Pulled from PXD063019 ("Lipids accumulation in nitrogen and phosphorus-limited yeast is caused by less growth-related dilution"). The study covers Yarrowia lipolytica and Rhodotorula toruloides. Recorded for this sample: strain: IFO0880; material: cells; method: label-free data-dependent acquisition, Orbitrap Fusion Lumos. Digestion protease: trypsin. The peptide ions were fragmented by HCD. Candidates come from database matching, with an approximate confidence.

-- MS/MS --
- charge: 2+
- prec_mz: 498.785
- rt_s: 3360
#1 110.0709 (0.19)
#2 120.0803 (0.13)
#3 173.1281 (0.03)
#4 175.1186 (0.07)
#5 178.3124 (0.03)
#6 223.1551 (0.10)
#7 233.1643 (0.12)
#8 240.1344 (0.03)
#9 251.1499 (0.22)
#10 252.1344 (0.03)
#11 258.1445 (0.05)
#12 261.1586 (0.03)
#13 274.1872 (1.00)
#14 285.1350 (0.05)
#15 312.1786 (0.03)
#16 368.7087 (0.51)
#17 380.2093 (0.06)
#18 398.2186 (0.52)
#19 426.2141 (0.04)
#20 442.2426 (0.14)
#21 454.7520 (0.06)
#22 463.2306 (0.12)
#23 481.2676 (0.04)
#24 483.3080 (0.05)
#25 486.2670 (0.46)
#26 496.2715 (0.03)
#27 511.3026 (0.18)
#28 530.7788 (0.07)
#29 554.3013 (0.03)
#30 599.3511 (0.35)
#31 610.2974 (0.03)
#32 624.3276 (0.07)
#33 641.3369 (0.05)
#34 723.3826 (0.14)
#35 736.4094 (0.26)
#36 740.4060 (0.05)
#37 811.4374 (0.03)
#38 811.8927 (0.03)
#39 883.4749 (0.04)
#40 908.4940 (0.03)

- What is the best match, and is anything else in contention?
  LFHLPDVR
ID confidence: high, 99%

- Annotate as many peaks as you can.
  y_1 = 175.1186; y_2 = 274.1872; y_4 = 486.2670; y_5 = 599.3511; y_6 = 736.4094; y_6^2+ = 368.7087; y_7 = 883.4749; y_7^2+ = 442.2426; b_2 = 261.1586; b_3 = 398.2186; b_4 = 511.3026; b_6 = 723.3826; b_3-18 = 380.2093; a_2 = 233.1643; a_4 = 483.3080; internal HL-28 = 223.1551; internal HL = 251.1499; internal FH = 285.1350; internal HLPD = 463.2306; Imm-H = 110.0709; Imm-F = 120.0803

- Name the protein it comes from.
  Aconitate hydratase (Rt10032_c11g4609, A0A511KJN2, Rhodotorula toruloides), residues 121 to 128 (shared; other genes: 2).

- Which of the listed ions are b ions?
  b2, b3, b4 and b6.